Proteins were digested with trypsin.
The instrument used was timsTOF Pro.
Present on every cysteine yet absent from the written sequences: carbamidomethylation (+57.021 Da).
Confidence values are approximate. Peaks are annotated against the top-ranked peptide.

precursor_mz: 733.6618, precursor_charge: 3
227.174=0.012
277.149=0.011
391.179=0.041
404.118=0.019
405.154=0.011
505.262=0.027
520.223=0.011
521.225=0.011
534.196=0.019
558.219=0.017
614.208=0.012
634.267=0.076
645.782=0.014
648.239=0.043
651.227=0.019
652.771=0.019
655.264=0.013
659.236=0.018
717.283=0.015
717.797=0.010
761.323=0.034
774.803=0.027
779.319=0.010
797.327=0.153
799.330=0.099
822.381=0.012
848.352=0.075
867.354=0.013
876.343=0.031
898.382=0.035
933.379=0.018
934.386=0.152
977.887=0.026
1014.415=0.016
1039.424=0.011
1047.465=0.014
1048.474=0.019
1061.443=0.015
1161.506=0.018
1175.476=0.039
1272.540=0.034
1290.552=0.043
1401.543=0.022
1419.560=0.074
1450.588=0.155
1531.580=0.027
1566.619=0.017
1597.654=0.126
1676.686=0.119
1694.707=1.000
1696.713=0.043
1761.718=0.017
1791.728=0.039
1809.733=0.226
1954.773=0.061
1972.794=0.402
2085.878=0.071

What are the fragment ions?
y3 +DEK at 391.179, y4 +E at 520.223, y5 +N at 634.267, y6 +Y at 797.327, y7 +H at 934.386, y8 +L at 1047.465, y9 +N at 1161.506, y10 +E at 1290.552, y10²⁺ at 645.782, y11 +C at 1450.588, y12 +F at 1597.654, y12²⁺ at 799.330, y13 +P at 1694.707, y14 +D at 1809.733, y15 +Y at 1972.794, y16 +I at 2085.878, b2 +LI at 227.174, b4 +YD at 505.262, y6-H2O at 779.319, y10-H2O at 1272.540, y11-NH3²⁺ at 717.283, y13-H2O at 1676.686, y14-H2O at 1791.728, y15-H2O at 1954.773, y15-H2O²⁺ at 977.887, int PFCE at 534.196, int PFCEN at 648.239, int PFCENL at 761.323

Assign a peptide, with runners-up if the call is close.
LIYDPFCENLHYNEDEK, 0.99

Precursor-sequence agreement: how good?
The m/z should be 733.6615 in theory, so the error is +0.4 ppm.